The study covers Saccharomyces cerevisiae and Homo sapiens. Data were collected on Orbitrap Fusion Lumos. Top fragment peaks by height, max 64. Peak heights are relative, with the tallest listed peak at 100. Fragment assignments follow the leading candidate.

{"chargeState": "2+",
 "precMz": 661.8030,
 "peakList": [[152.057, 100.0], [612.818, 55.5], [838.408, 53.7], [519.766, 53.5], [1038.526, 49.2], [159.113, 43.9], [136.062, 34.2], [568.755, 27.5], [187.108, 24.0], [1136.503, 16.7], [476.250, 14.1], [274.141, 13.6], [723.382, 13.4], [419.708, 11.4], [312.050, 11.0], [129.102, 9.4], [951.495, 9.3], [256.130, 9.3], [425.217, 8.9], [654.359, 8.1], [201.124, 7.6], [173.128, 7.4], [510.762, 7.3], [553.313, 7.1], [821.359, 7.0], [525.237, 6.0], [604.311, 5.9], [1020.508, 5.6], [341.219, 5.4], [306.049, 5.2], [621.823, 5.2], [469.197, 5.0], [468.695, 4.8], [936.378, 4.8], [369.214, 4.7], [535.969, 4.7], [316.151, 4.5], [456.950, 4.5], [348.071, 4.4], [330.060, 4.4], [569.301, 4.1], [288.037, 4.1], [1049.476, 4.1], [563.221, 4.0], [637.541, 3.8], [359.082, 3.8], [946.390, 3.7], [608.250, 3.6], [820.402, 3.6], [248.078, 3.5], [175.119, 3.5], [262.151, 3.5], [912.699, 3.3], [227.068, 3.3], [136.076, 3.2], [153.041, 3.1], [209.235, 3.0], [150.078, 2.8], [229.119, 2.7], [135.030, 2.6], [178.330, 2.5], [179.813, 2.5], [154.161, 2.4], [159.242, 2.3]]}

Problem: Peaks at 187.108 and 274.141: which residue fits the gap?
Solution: Delta = 87.033; match: serine (S) (residue mass 87.032).

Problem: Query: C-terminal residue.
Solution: R (arginine).

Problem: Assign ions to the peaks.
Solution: y(1) = 175.119; y(2) = 262.151; y(3) = 425.217; y(4) = 553.313; y(5) = 654.359; y(6) = 821.359; y(7) = 936.378; y(7)(2+) = 468.695; y(8) = 1049.476; y(8)(2+) = 525.237; y(9) = 1136.503; y(9)(2+) = 568.755; b(2) = 187.108; b(3) = 274.141; y(6)-98 = 723.382; y(7)-98 = 838.408; y(7)-98(2+) = 419.708; y(8)-98 = 951.495; y(8)-98(2+) = 476.250; y(9)-98 = 1038.526; y(9)-98(2+) = 519.766; y(10)-98(2+) = 569.301; b(3)-18 = 256.130; b(4)-18 = 369.214; a(2) = 159.113; prec-98(2+) = 612.818; int(SI-28) = 173.128; int(SI) = 201.124; int(ID) = 229.119; int(SID) = 316.151; Imm-Y = 136.076; y(7)(2+) 13C = 469.197

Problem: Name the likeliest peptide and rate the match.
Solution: SVSIDS(ph)TKYSR - 98%

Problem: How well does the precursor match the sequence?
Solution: The mass error is 0.0 ppm, as the calculated m/z is 661.8030.